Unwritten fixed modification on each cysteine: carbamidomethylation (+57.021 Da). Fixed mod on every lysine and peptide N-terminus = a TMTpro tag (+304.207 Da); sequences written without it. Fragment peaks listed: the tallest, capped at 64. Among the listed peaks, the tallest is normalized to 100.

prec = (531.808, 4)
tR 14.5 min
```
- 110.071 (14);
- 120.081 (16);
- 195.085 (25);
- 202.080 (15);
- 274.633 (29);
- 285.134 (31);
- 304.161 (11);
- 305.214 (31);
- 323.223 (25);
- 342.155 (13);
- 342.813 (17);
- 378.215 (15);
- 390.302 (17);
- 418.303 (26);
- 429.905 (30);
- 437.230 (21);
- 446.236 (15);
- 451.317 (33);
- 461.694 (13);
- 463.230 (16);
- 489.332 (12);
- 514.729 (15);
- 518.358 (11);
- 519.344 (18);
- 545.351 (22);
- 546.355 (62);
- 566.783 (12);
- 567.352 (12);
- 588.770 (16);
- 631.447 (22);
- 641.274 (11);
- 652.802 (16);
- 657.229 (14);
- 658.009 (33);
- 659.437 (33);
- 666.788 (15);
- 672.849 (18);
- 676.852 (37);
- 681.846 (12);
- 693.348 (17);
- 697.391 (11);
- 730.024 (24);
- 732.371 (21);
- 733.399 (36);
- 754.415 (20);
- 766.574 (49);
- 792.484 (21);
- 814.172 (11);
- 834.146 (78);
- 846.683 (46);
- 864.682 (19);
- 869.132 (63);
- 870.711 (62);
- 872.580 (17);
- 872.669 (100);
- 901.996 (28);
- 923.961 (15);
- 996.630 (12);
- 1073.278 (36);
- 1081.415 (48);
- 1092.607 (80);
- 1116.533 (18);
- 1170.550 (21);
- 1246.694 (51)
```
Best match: LQLLSNLFHGMDK 0.99
Molecular formula: C84[13C]14H160N20[15N]4O25S
Bonds covered: 8 of 12
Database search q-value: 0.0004
Taxon: Homo sapiens
Order not fixed by the main ion series: S5-F8, M11-D12
Matched peaks:
y1 +K 451.317
y3 +MD 697.391
y4 +G 754.415
y5++ +H 446.236
y9++ 676.852
y10++ +L 733.399
b1 +L 418.303
b2 +Q 546.355
b3 +L 659.437
y5-H2O++ 437.230
a1 390.302
a2 518.358
a3 631.447
FHG internal 342.155
imm H 110.071
imm F 120.081
whole tag 305.214

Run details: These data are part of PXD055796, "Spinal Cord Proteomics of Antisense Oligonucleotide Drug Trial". The specimen is from Homo sapiens. Sample conditions: run type: fraction series; material: spinal cord tissue; extract: high-pH reversed-phase peptide fraction; fraction: 58. The peptides come from proteins digested with trypsin. For these measurements the instrument was Orbitrap Astral and fragmentation was done by HCD.